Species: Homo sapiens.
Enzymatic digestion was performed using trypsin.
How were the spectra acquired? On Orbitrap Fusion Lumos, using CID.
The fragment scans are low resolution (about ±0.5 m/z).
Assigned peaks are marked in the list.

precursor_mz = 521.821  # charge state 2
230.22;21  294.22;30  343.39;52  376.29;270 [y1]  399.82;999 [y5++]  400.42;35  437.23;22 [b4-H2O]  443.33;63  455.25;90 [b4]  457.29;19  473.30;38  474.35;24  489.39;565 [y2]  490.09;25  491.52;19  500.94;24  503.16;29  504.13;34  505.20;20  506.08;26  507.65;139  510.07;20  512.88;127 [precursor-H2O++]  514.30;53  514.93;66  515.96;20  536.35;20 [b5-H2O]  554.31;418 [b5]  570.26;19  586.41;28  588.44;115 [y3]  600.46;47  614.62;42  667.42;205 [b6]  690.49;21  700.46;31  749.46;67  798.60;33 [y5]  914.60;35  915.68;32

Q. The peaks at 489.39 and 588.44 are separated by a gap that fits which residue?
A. Peak-to-peak difference 99.05; matches valine (V), residue mass 99.07.

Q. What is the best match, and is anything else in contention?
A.
* DEPLVLK[+229.1629]: strong

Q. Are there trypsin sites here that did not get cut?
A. Missed sites: 0.

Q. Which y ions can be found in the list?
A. y1, y2, y3 and y5.

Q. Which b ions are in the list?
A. b4, b5 and b6.

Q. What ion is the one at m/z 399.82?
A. m/z 399.82 is assigned as y5++, that is, the last 5 residues (PLVLK), charge 2+.